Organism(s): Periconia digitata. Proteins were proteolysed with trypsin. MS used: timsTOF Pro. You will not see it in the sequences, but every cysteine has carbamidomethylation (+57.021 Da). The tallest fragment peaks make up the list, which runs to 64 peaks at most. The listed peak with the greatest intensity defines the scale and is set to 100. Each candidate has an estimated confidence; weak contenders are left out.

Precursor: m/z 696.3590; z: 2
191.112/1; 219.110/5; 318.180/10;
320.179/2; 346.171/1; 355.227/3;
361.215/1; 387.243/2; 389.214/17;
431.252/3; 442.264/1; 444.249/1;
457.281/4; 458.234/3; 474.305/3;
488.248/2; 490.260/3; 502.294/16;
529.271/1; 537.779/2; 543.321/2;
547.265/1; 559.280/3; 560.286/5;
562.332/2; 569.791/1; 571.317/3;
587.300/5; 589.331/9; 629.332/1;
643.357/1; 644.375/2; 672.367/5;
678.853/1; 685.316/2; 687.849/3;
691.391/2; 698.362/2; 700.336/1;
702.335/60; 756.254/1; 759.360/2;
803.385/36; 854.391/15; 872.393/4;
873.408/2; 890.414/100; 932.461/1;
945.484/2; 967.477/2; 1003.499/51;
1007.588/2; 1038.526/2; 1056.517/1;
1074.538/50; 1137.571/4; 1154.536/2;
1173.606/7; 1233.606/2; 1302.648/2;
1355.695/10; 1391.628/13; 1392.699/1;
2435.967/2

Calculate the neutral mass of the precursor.
Taking the proton mass 1.00728 off the m/z and then multiplying by 2 gives 1390.703 Da.

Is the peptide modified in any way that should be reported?
None to report.

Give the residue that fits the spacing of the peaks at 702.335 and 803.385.
The two peaks differ by 101.050; this matches threonine (T), residue mass 101.048.

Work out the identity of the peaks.
* 702.34 = y_6
* 803.39 = y_7 +T
* 890.41 = y_8 +S
* 1003.50 = y_9 +L
* 1074.54 = y_10 +A
* 537.78 = y_10++
* 1173.61 = y_11 +V
* 587.30 = y_11++
* 219.11 = b_2 +AF
* 318.18 = b_3 +V
* 389.21 = b_4 +A
* 502.29 = b_5 +L
* 589.33 = b_6 +S
* 685.32 = y_6-NH3
* 872.39 = y_8-H2O
* 1056.52 = y_10-H2O
* 1302.65 = y_12-H2O
* 571.32 = b_6-H2O
* 672.37 = b_7-H2O
* 474.31 = a_5
* 687.85 = prec-NH3++

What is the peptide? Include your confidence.
AFVALSTPTEAER
Reliability: almost certain, 99%

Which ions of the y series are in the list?
y6, y7, y8, y9, y10 and y11.